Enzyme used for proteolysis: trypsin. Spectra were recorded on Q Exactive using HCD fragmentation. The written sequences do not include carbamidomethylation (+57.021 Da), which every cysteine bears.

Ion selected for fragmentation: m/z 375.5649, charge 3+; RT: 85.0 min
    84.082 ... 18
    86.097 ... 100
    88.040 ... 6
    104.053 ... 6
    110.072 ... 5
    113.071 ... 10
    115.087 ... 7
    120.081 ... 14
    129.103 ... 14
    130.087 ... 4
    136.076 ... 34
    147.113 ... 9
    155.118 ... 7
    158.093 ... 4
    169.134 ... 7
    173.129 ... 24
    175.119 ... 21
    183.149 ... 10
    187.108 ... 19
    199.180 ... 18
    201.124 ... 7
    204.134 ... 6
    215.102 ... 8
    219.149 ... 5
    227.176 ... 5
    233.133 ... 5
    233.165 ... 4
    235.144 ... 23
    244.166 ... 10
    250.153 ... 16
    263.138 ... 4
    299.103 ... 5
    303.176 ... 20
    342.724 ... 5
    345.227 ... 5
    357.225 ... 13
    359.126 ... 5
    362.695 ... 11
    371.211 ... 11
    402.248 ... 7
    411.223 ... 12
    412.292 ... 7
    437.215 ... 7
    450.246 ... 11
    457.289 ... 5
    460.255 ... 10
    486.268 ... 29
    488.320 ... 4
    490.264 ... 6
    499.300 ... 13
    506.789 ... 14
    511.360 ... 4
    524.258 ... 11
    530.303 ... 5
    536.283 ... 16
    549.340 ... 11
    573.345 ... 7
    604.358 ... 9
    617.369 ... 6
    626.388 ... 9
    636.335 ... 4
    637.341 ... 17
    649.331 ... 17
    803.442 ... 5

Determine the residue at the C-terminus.
R, arginine.

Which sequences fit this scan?
KLVAVDPVGAR, very high, 99%

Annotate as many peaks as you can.
- imm L/I, 86.097
- y(1), 175.119
- y(3), 303.176
- imm K-NH3, 84.082
- y(5)++, 250.153
- y(5), 499.300
- internal VDPV, 411.223
- b(6), 626.388
- b(4), 412.292
- y(4), 402.248
- imm D, 88.040
- y(1)-NH3, 158.093
- b(5), 511.360

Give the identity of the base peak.
The annotation at m/z 86.097 is imm L/I, which stands for the immonium ion of leucine or isoleucine.

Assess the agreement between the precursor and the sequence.
By calculation the m/z is 375.5644, which means an error of +1.4 ppm.

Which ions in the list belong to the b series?
b4, b5 and b6.

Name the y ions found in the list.
y1, y3, y4 and y5.